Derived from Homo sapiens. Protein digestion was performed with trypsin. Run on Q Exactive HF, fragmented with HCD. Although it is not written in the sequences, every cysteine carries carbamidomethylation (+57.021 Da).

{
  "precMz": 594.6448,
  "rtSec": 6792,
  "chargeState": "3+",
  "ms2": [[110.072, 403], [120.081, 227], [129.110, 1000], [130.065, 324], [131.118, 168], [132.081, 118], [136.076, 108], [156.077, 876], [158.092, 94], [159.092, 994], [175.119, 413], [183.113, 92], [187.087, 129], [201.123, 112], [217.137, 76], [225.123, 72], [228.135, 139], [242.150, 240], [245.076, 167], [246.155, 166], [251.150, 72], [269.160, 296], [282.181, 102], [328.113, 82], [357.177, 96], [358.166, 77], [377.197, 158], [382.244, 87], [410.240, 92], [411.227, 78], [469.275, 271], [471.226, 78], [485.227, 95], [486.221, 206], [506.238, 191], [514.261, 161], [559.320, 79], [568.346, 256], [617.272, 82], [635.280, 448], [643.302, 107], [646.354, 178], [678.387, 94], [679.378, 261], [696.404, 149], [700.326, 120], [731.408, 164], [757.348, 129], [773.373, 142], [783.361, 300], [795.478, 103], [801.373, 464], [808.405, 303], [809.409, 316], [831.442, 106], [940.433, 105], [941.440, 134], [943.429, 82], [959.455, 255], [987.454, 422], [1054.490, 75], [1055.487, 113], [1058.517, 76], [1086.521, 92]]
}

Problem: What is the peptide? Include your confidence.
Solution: LREDEGTWVQVSLLH
Est. probability: 99%
Close rivals: -

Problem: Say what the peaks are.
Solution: Imm-H (110.072); y1 (156.077); Imm-W (159.092); internal SL-18 (183.113); internal SL (201.123); internal VQ (228.135); internal ED (245.076); y2-18 (251.150); y2 (269.160); y3 (382.244); y4 (469.275); b8-18^2 (485.227); b4 (514.261); y5 (568.346); b5 (643.302); y6-18 (678.387); y6-17 (679.378); y6 (696.404); b6 (700.326); a7 (773.373); b7-18 (783.361); y7 (795.478); b7 (801.373); a8 (959.455); b8 (987.454); b9 (1086.521)